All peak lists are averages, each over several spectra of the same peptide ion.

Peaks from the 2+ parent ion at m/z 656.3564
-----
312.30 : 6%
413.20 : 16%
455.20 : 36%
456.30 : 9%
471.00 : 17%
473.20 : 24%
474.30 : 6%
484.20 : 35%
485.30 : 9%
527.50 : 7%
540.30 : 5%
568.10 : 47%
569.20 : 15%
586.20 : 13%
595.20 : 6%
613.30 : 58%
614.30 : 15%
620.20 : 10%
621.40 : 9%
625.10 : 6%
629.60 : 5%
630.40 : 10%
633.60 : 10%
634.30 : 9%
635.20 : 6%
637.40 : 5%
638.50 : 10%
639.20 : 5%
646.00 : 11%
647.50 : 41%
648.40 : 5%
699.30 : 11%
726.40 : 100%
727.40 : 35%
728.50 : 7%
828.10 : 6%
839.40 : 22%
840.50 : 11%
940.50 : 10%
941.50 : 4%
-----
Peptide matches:
- Q[Gln->pyro-Glu]FITILEATHR (99%)
PTMs: cyclisation to pyroglutamate on Q1 | Chemical formula: C60H94N16O17 | Calculated monoisotopic mass: 1310.6983 Da
Fragment assignments:
y2 312.30
y3 413.20
b4-H2O 455.20
b4-H2O 13C 456.30
y8^2 471.00
b4 473.20
b4 13C 474.30
y4 484.20
y4 13C 485.30
y9^2 527.50
b5 586.20
y5-H2O 595.20
y5 613.30
y5 13C 614.30
precursor-H2O^2 647.50
b6 699.30
y6 726.40
y6 13C 727.40
y7 839.40
y7 13C 840.50
y8 940.50
y8 13C 941.50

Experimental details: The sample derives from Rattus norvegicus. The fragmentation method was CID. Fragment m/z values are accurate only to about 0.5.